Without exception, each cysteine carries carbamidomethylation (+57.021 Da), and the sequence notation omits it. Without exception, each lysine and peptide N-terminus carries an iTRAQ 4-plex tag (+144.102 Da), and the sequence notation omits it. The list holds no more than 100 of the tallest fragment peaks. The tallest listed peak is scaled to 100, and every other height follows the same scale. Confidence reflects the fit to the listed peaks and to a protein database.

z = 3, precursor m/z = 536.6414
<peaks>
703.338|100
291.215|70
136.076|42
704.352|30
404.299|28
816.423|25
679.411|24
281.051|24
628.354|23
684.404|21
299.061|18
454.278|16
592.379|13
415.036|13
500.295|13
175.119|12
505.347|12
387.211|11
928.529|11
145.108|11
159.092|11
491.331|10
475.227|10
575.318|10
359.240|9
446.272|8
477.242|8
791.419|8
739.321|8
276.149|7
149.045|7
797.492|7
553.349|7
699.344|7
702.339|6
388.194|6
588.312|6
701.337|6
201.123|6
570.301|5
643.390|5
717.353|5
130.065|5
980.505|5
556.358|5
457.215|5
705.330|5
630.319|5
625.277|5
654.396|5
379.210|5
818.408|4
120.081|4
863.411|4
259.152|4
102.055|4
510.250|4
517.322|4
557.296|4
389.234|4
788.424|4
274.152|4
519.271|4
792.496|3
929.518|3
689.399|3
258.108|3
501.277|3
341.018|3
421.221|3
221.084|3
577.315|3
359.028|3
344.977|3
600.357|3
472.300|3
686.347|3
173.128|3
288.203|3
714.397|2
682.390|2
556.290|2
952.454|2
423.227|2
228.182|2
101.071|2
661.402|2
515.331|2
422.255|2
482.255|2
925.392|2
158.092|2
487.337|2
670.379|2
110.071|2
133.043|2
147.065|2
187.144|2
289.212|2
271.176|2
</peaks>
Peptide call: ENSIDILSSTIK
Conf.: 0.99
Close rivals: none
Mods: only the fixed ones; Formula: C64[13C]6H122N16[15N]2O24; Mass error: +0.1 ppm; Intensity explained: 39%; Cleavages seen: 11 of 11; Protein: CXXC motif containing zinc binding protein (Czib, Q8BHG2); Position in protein: 73-84; Species: Mus musculus; Order not fixed by the main ion series: none
Peak annotations:
| m/z | ion |
|---|---|
| 291.215 | y1 |
| 404.299 | y2 |
| 505.347 | y3 |
| 592.379 | y4 |
| 679.411 | y5 |
| 792.496 | y6 |
| 274.152 | b1 |
| 388.194 | b2 |
| 475.227 | b3 |
| 588.312 | b4 |
| 703.338 | b5 |
| 816.423 | b6 |
| 487.337 | y3-H2O |
| 661.402 | y5-H2O |
| 457.215 | b3-H2O |
| 570.301 | b4-H2O |
| 788.424 | a6 |
| 102.055 | E immonium |
| 145.108 | intact tag |

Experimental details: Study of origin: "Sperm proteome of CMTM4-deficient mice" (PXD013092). The sample was prepared from Mus musculus. Recorded for this sample: material: sperm; itraq mix: Cmtm4 knockout and wild type. Peptides were generated by digestion with trypsin. The instrument was Q Exactive.